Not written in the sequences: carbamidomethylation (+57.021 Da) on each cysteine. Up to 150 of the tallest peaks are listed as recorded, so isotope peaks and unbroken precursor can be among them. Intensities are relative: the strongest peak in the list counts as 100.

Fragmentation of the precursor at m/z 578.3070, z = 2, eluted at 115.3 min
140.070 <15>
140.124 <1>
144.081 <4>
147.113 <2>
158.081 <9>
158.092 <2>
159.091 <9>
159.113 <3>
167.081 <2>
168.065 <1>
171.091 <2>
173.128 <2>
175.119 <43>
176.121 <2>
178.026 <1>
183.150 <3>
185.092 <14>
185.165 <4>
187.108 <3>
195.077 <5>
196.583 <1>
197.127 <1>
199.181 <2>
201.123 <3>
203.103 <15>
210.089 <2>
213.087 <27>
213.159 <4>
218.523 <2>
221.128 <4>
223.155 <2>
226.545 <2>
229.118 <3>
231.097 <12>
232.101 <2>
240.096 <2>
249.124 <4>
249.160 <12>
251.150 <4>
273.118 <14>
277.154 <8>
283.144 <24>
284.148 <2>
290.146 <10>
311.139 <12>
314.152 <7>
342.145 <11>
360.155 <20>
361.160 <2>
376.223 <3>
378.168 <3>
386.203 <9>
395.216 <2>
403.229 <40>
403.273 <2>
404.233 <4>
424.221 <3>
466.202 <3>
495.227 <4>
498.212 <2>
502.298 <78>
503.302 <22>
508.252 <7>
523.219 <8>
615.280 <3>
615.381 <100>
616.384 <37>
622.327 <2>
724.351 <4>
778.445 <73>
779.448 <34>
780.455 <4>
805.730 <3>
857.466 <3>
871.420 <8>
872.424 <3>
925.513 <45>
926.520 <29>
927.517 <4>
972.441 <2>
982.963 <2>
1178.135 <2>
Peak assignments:
175.12 y1
290.15 y2
403.23 y3
502.30 y4
615.38 y5
778.45 y6
925.51 y7
231.10 b2
378.17 b3
158.09 y1-NH3
273.12 y2-NH3
386.20 y3-NH3
213.09 b2-H2O
360.16 b3-H2O
523.22 b4-H2O
203.10 a2
185.17 internal LV-CO
201.12 internal ID-CO
213.16 internal LV
221.13 internal TF-CO
229.12 internal ID
249.12 internal TF
249.16 internal YL-CO
277.15 internal YL
283.14 internal FY-CO
311.14 internal FY
376.22 internal YLV
424.22 internal FYL
176.12 y1 13C
232.10 b2 13C
284.15 internal FY-CO 13C
361.16 b3-H2O 13C
404.23 y3 13C
503.30 y4 13C
616.38 y5 13C
779.45 y6 13C
780.46 y6 13C2
926.52 y7 13C
927.52 y7 13C2
Likeliest peptide: ETFYLVIDR
Reliability: confident
Intensity explained: 81% | Bond coverage: 7 of 8 | Order not fixed by the main ion series: E1-T2

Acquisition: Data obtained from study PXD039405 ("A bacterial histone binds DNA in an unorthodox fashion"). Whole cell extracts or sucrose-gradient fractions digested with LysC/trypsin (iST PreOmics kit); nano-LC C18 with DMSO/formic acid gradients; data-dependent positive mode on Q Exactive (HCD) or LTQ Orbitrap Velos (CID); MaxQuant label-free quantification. Experimental condition: organism: Bdellovibrio bacteriovorus; material: cells; extract: whole cell extract; method: Q Exactive, HCD, 120 min gradient. Proteins were cut into peptides with trypsin. Precursors were fragmented using HCD.